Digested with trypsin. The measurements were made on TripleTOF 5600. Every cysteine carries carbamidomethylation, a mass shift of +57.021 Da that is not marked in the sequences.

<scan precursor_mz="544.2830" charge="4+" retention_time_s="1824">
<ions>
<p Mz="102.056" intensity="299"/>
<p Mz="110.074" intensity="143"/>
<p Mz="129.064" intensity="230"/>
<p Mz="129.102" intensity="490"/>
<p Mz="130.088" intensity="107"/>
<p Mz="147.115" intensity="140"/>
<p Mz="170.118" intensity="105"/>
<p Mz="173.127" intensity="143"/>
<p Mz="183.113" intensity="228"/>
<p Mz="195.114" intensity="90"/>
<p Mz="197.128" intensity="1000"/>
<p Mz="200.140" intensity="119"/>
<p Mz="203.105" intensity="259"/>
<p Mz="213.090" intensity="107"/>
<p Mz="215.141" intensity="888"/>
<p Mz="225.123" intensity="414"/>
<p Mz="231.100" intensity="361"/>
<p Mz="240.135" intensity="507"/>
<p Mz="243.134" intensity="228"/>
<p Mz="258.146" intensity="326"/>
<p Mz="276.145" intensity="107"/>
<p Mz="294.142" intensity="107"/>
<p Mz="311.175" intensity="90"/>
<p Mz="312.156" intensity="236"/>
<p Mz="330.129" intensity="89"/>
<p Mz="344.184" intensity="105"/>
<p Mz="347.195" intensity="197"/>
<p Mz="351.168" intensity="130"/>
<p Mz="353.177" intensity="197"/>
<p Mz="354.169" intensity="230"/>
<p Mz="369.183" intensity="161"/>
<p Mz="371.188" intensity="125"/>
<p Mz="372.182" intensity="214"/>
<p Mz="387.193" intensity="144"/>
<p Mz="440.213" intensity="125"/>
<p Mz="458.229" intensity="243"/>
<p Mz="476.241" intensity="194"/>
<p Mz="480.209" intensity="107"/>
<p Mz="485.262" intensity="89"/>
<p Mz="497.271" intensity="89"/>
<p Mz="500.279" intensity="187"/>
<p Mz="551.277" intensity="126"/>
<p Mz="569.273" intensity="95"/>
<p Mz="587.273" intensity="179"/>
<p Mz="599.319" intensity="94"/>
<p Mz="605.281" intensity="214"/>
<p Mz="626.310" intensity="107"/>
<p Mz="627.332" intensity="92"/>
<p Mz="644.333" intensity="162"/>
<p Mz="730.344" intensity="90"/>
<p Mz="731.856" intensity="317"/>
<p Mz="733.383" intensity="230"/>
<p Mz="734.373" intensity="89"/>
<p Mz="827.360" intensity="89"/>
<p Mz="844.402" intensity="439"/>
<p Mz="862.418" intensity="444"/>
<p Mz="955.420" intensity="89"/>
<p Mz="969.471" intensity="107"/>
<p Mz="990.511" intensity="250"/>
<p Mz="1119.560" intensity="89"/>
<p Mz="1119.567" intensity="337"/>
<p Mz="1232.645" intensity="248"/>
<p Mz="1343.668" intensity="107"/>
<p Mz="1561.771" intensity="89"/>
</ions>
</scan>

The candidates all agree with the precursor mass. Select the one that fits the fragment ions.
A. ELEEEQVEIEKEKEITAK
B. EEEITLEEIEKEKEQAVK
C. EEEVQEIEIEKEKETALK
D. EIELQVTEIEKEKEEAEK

D = EIELQVTEIEKEKEEAEK.

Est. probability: 99%
Matched peaks:
102.056	a1
129.102	y1-H2O
130.088	y1-NH3
147.115	y1
203.105	TE-CO internal
213.090	TE-H2O internal
215.141	a2
225.123	b2-H2O
231.100	TE internal
243.134	b2
258.146	y2-H2O
294.142	y5-H2O(2+)
330.129	EEA internal
344.184	a3
347.195	y3
354.169	b3-H2O
372.182	b3
458.229	y4-H2O
476.241	y4
485.262	b4
551.277	y9-H2O(2+)
587.273	y5-H2O
605.281	y5
731.856	y12(2+)
733.383	y6
844.402	y7-H2O
862.418	y7
990.511	y8
1119.560	y9
1232.645	y10
1343.668	y11-H2O
1561.771	y13